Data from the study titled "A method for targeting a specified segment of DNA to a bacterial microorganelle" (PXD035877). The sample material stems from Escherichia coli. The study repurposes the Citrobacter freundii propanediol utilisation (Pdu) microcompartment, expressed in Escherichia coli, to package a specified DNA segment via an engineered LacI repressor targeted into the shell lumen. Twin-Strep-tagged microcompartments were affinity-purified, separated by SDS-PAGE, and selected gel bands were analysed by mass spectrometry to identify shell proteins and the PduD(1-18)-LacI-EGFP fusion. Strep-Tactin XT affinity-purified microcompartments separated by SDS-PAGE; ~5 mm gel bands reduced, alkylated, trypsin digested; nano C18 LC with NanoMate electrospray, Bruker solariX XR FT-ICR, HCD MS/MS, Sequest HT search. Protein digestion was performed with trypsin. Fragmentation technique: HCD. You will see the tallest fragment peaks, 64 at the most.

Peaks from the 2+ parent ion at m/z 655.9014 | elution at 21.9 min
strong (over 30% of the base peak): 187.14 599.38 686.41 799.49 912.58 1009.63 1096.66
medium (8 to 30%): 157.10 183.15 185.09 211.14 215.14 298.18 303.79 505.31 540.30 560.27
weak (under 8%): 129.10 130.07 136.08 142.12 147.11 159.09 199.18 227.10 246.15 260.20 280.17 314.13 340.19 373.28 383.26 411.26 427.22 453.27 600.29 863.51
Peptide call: TISPLISPELLK, confident, 99%
Mods: none
Chemical formula: C61H107N13O18
Theoretical neutral mass: 1309.7857 Da
Precursor mass error: +1.9 ppm
Share of listed intensity explained: 85%
Backbone bonds with an ion: 9 of 11
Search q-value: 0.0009
Species: Escherichia coli
Measured neutral mass: 1309.788 Da
Order not fixed by the main ion series: T1-I2, P8-E9
Peak identities:
147.11 y1 +K
260.20 y2 +L
373.28 y3 +L
599.38 y5 +PE
686.41 y6 +S
799.49 y7 +I
912.58 y8 +L
1009.63 y9 +P
505.31 y9 2+
1096.66 y10 +S
215.14 b2 +TI
129.10 y1-H2O
187.14 a2
157.10 internal SP-CO
183.15 internal PL-CO
185.09 internal SP
211.14 internal PL
227.10 internal PE
280.17 internal ISP-H2O
298.18 internal ISP
314.13 internal SPE
340.19 internal PEL
411.26 internal ISPL
427.22 internal ISPE